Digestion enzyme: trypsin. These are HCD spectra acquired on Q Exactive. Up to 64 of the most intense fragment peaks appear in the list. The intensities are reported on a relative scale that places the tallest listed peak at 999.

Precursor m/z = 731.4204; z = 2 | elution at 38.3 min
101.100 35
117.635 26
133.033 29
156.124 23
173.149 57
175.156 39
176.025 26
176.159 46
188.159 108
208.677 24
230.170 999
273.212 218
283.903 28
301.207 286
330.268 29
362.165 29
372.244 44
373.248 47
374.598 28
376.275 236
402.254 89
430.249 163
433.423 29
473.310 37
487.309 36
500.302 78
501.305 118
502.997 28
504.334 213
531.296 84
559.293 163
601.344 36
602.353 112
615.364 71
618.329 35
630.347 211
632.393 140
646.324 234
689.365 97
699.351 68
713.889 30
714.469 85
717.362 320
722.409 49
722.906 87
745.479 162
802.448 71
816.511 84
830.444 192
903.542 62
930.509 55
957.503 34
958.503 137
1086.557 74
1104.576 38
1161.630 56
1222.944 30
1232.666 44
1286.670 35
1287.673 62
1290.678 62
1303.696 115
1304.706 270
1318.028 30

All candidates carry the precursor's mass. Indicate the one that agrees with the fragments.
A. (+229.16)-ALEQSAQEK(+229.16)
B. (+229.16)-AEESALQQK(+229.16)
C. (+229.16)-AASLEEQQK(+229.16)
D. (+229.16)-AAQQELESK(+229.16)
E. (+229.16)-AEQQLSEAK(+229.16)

The answer is B.

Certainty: very strong, 99%
Assignments:
mz,ion
230.170,tag ion
273.212,a1
301.207,b1
376.275,y1
402.254,a2
430.249,b2
487.309,y2-17
504.334,y2
531.296,a3
559.293,b3
615.364,y3-17
618.329,a4
632.393,y3
646.324,b4
689.365,a5
699.351,b5-18
717.362,b5
722.409,parent-18^2
722.906,parent-17^2
745.479,y4
802.448,a6
816.511,y5
830.444,b6
903.542,y6
930.509,a7
958.503,b7
1086.557,b8
1161.630,y8